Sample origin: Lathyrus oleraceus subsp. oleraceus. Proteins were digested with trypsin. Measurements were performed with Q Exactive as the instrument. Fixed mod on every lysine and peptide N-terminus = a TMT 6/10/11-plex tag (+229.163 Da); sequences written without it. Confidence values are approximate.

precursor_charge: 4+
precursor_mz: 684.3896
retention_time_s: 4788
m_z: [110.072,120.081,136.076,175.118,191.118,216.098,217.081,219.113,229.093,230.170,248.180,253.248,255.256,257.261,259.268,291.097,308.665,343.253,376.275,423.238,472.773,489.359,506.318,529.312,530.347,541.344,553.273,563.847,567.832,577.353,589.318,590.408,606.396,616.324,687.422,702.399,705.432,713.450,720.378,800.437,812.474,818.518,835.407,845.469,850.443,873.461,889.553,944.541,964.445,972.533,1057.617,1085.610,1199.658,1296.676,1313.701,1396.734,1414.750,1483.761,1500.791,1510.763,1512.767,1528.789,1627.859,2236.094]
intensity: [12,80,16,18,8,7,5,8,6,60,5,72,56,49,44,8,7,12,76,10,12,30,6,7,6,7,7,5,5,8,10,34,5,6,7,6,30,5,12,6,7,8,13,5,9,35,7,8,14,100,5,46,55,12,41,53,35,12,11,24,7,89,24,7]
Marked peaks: 972.533 is b7; 1528.789 is b12; 120.081 is imm F; 376.275 is y1; 230.170 is whole tag; 1199.658 is b9; 1396.734 is b11-H2O; 1085.610 is b8; 1313.701 is b10; 1414.750 is b11; 873.461 is b6; 590.408 is y3; 489.359 is y2; 705.432 is y4; 1627.859 is b13; 1296.676 is b10-NH3; 1500.791 is a12; 219.113 is int. FA; 944.541 is a7; 818.518 is y5; 191.118 is int. FA-CO; 889.553 is y6; 308.665 is b3++; 216.098 is int. NT; 687.422 is y4-H2O; 229.093 is int. NN; 616.324 is b3; 845.469 is a6; 217.081 is int. DT; 1057.617 is a8
ID: RDDGSLVINNTNVFAALDTLK
Match confidence: 90%
Alternatives: n/a
Modifications: only the fixed ones
Formula: C114[13C]8H202N30[15N]2O38
Theoretical neutral mass: 2733.5067 Da
Mass error: +8.3 ppm
Matched intensity: 64%
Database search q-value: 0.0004
Organism: Pisum sativum
Neutral mass: 2733.529 Da